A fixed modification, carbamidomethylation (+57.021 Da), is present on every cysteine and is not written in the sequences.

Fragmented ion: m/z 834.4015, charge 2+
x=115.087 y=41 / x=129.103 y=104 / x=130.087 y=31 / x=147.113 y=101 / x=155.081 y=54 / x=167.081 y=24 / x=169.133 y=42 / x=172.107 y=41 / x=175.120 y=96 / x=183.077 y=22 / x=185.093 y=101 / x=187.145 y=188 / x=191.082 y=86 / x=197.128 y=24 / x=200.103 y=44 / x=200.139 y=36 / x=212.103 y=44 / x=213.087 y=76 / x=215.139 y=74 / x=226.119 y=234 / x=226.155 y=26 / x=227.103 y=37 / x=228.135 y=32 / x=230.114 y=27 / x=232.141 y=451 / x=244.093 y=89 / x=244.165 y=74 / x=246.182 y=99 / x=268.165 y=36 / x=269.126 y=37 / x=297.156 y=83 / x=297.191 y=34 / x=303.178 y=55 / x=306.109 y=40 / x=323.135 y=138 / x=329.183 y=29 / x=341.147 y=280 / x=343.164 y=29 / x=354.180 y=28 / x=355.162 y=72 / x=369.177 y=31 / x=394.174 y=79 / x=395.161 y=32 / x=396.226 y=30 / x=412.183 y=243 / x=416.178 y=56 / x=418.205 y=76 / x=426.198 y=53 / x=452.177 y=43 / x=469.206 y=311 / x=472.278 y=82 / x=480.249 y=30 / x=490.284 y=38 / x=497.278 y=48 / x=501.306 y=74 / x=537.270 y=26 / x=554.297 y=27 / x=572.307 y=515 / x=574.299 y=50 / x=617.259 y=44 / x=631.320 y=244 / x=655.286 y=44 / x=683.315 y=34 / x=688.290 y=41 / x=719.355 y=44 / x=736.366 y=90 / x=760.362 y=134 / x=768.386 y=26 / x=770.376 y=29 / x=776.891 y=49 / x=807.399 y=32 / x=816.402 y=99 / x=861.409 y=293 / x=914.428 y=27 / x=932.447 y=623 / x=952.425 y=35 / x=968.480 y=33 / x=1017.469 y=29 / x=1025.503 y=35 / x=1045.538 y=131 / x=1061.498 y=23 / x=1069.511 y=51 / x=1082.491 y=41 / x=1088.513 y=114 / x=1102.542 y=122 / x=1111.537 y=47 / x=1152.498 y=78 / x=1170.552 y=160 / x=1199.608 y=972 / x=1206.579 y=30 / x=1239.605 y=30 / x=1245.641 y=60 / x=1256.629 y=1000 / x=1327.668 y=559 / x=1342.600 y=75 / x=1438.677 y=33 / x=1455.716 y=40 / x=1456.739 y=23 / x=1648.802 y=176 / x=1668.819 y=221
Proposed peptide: DPQAGPGLATEGGVADGR [0.99]
PTMs: none; Formula: C68H110N22O27; Error: -1.6 ppm; Share of listed intensity explained: 65%; Bond coverage: 15 of 17; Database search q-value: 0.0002; Protein: PAC2 family protein (SRIMR7_33250, A0ABY3ZC89); Location: 283-300; Protein's organism: Streptomyces rimosus; Precursor neutral mass: 1666.788 Da; Stretches of unproven order: G13-V14, A15-D16
Peak identities: 155.081 (internal GP); 172.107 (internal QA-CO); 175.120 (y1); 185.093 (a2); 200.103 (internal QA); 212.103 (internal GPG); 213.087 (b2); 226.119 (internal PQ); 228.135 (internal GVA); 232.141 (y2); 244.093 (internal EGG); 268.165 (internal PGL); 297.156 (internal PQA); 323.135 (b3-H2O); 341.147 (b3); 343.164 (internal EGGV); 354.180 (internal PQAG); 394.174 (b4-H2O); 395.161 (b4-NH3); 412.183 (b4); 418.205 (y4); 452.177 (b5-NH3); 469.206 (b5); 574.299 (y6); 631.320 (y7); 719.355 (y16-H2O(2+)); 736.366 (b8); 760.362 (y8); 768.386 (y17-NH3(2+)); 776.891 (y17(2+)); 807.399 (b9); 861.409 (y9); 914.428 (y10-H2O); 932.447 (y10); 1045.538 (y11); 1102.542 (y12); 1199.608 (y13); 1239.605 (y14-NH3); 1256.629 (y14); 1327.668 (y15); 1455.716 (y16)

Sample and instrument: Species: Streptomyces rimosus subsp. rimosus. The sample: material: cells. The digesting enzyme was trypsin. Analysis was carried out on Q Exactive HF. Processing: isotope clusters collapsed and converted to charge 1; other peaks left as measured.